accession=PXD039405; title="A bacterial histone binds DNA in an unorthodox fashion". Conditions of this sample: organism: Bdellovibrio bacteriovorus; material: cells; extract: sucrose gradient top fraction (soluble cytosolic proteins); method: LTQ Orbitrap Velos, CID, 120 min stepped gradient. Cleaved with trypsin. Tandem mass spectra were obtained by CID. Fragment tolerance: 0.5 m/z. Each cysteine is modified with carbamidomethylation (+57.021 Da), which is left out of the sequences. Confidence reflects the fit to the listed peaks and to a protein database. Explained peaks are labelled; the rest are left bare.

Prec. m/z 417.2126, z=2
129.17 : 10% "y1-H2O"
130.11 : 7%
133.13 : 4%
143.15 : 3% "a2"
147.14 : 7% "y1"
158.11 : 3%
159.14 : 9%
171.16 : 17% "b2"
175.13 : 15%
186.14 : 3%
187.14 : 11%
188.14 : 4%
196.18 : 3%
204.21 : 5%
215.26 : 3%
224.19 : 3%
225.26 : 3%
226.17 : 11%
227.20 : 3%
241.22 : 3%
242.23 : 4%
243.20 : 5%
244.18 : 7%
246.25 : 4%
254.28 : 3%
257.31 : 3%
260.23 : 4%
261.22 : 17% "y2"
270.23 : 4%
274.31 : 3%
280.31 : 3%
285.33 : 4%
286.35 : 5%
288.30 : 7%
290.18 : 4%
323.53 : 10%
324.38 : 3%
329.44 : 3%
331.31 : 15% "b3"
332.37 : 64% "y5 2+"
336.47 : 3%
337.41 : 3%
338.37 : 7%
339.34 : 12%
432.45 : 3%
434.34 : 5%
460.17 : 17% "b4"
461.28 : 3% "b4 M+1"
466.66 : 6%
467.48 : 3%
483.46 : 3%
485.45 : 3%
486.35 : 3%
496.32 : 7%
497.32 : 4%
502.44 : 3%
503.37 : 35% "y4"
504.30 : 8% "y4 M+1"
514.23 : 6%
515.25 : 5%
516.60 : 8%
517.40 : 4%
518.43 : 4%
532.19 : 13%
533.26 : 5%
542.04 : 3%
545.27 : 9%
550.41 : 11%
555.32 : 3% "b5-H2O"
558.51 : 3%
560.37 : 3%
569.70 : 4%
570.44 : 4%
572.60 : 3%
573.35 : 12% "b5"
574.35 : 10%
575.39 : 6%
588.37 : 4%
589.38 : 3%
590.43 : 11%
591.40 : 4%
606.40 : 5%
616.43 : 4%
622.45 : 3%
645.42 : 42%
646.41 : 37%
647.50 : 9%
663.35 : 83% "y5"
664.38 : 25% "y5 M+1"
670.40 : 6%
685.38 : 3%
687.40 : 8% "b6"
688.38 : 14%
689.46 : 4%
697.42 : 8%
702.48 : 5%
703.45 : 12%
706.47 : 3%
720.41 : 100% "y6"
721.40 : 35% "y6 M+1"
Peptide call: LGCEINK, 99%
Modifications: only the fixed ones
Molecular formula: C34H60N10O12S
Precursor error: -0.8 ppm
Share of listed intensity explained: 48%
Protein: Phenylalanine--tRNA ligase beta subunit (pheT, Q6MMJ1)
Order taken from the database: none